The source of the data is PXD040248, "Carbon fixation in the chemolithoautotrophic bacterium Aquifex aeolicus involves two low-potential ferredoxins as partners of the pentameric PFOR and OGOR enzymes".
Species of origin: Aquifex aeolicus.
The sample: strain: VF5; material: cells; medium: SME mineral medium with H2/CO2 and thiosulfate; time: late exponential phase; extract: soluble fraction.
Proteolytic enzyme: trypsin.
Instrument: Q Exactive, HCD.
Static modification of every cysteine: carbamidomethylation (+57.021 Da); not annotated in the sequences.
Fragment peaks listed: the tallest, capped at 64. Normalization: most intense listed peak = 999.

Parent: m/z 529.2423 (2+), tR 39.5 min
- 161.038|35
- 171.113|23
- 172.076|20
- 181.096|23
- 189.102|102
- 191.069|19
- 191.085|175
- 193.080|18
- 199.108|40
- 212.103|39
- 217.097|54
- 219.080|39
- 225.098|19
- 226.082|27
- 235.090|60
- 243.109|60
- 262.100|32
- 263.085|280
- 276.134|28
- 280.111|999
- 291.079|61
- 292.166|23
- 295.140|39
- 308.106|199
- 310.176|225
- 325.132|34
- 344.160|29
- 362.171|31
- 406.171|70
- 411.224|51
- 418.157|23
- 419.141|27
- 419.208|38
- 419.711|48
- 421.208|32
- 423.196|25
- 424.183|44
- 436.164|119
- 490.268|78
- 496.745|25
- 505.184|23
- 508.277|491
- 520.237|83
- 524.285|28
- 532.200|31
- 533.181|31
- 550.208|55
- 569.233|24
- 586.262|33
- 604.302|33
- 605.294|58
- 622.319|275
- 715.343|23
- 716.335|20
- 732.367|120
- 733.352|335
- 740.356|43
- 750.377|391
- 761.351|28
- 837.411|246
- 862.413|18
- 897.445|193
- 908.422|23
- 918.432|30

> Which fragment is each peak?
| m/z | ion |
|---|---|
| 310.176 | y2 |
| 411.224 | y3 |
| 508.277 | y4 |
| 622.319 | y5 |
| 750.377 | y6 |
| 897.445 | y7 |
| 308.106 | b2 |
| 436.164 | b3 |
| 550.208 | b4 |
| 292.166 | y2-H2O |
| 490.268 | y4-H2O |
| 605.294 | y5-NH3 |
| 732.367 | y6-H2O |
| 733.352 | y6-NH3 |
| 418.157 | b3-H2O |
| 419.141 | b3-NH3 |
| 532.200 | b4-H2O |
| 533.181 | b4-NH3 |
| 280.111 | a2 |
| 520.237 | precursor-H2O++ |
| 171.113 | int. PT-CO |
| 181.096 | int. PT-H2O |
| 199.108 | int. PT |
| 212.103 | int. NP |
| 243.109 | int. QN |
| 276.134 | int. FQ |
| 344.160 | int. PTY-H2O |
| 362.171 | int. PTY |

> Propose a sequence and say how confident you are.
CFQNPTYK (very high, 99%)

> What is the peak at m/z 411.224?
The peak at m/z 411.224 is assigned to y3, which represents the last 3 residues (TYK), charge 1+.

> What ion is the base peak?
m/z 280.111 represents a2, namely the first 2 residues (CF), charge 1+, minus CO.